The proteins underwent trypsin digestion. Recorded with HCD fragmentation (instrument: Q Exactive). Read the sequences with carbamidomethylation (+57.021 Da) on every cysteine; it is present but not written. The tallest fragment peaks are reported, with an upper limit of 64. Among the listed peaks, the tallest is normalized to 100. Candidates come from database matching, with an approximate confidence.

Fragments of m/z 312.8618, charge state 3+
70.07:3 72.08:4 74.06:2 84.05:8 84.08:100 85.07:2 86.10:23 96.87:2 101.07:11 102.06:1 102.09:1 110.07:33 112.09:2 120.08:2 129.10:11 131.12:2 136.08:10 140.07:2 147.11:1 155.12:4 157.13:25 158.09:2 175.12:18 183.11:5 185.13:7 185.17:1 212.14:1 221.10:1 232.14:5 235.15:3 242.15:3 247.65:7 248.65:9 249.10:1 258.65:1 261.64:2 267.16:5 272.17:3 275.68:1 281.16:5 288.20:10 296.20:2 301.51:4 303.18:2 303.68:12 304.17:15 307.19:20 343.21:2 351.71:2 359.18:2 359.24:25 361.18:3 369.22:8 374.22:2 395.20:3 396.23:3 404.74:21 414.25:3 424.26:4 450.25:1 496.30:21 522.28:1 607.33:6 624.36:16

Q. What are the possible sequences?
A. KAIQHALR
Confidence: almost certain, 99%

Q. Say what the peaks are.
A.
mz,ion
84.08,Imm-K-NH3
110.07,Imm-H
157.13,int(AI-CO)
359.24,y3+
86.10,Imm-L/I
404.74,y7++
496.30,y4+
307.19,precursor-NH3+++
175.12,y1+
624.36,y5+
304.17,y5-NH3++
101.07,Imm-Q
288.20,y2+
248.65,y4++
84.05,Imm-Q-NH3
369.22,y6++
185.13,int(AI)
607.33,y5-NH3+
281.16,b5-NH3++
183.11,b2-NH3+
424.26,b4-NH3+
242.15,int(IQ)
396.23,y7-NH3++
296.20,b3-NH3+
158.09,y1-NH3+
112.09,Imm-R-NH3
212.14,b4-H2O++
450.25,int(AIQH)

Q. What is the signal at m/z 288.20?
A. mz=288.20; ion=y2+; description=the last 2 residues (LR), charge 1+

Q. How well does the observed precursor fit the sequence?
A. Taking 312.8628 as the calculated m/z, the error equals -3.1 ppm.

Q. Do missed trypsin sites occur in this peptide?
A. 1, located after K1.

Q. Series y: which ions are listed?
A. y1, y2, y3, y4, y5, y6 and y7.